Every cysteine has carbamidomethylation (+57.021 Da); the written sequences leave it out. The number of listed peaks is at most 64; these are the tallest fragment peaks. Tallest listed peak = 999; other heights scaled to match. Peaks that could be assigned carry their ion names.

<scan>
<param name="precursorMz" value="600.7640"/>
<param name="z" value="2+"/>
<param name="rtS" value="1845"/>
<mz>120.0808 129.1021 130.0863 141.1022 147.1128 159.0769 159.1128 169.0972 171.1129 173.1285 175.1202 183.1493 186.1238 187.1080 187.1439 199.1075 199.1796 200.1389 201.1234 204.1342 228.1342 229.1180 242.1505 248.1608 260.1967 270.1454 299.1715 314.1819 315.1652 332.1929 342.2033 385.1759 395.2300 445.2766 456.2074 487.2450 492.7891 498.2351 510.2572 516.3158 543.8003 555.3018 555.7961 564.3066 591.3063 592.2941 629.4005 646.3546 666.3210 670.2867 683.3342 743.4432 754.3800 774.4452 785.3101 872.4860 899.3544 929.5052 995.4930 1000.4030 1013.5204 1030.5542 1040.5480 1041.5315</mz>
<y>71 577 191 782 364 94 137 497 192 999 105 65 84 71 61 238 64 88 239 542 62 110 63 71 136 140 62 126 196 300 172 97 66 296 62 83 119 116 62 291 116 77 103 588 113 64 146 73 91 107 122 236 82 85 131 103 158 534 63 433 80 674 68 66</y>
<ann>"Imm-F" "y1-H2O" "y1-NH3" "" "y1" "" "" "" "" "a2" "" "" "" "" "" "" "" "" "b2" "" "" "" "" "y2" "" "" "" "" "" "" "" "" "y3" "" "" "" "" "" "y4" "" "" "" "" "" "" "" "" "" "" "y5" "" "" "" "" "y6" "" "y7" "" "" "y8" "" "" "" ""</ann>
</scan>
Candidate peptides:
* SITNDCDFTK (99%)
Mods: only the fixed ones | Molecular formula: C49H77N13O20S | Precursor mass error: +0.5 ppm | Matched intensity: 28% | Cleavages seen: 8 of 9 | Neutral mass: 1199.513 Da | Stretches of unproven order: S1-I2

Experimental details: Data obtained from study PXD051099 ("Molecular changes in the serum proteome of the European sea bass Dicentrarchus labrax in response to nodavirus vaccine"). Biological source: Dicentrarchus labrax. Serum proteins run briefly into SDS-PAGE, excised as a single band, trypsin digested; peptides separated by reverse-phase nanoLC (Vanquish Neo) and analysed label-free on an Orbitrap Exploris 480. Conditions of this sample: material: blood serum. Digestion protease: trypsin. Instrument of acquisition: Orbitrap Exploris 480.